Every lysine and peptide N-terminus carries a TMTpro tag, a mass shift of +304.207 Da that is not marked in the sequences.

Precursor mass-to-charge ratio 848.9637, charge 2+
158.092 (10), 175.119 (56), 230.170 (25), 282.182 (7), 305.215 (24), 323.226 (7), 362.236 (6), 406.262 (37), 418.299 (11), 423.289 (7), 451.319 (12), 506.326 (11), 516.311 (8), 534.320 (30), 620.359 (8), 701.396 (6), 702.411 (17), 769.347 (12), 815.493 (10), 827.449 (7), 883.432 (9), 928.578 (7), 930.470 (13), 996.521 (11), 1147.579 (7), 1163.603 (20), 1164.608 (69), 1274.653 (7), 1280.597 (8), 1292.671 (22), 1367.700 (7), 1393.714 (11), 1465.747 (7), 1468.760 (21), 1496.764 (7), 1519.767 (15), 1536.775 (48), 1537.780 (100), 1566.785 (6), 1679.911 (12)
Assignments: 175.119 -> y1, 406.262 -> b1, 534.320 -> b2, 305.215 -> tag ion, 1163.603 -> y11, 702.411 -> b4, 769.347 -> y7, 506.326 -> a2, 815.493 -> b5, 158.092 -> y1-NH3, 516.311 -> b2-H2O, 282.182 -> internal-PAL, 928.578 -> b6
Rank 1: TQPALLSTFSGDR (0.99)
Modifications: only the fixed ones; Molecular formula: C68[13C]7H122N18[15N]2O24; Bond coverage: 6 of 12; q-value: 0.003; Protein: Phosphatidylinositol-glycan-specific phospholipase D (Gpld1, O70362); Location: 698-710; Species: Mus musculus; Observed mass: 1695.913 Da

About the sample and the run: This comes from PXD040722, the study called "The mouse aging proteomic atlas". Organism: Mus musculus. The sample: strain: C57BL/6J; genotype: wild type; mixed in run: ages 6, 15, 24 and 30 months. Protein digestion was performed with trypsin. Mass spectrometer: Orbitrap Fusion Lumos.